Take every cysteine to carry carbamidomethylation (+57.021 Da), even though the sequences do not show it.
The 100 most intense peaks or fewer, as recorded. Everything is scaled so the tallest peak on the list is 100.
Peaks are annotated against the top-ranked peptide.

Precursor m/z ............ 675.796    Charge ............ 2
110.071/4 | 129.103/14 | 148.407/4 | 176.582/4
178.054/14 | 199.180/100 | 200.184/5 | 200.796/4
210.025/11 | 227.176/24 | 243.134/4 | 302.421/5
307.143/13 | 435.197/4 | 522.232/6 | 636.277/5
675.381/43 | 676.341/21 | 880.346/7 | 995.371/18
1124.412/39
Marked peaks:
m/z 307.14: y2
m/z 435.20: y3
m/z 522.23: y4
m/z 636.28: y5
m/z 880.35: y7
m/z 995.37: y8
m/z 1124.41: y9
m/z 227.18: b2
m/z 129.10: y1-H2O
m/z 199.18: a2
m/z 243.13: internal IE
m/z 200.18: a2 isotope
Interpretation: LIEDDENSQCK - 99%
Explained intensity: 68%
Bonds covered: 7 of 10
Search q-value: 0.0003
Order not fixed by the main ion series: D5-E6, C10-K11

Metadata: The digesting enzyme was trypsin. Instrument used: Orbitrap Fusion. Where isotope peaks gave a fragment's charge, it was converted to its singly charged m/z.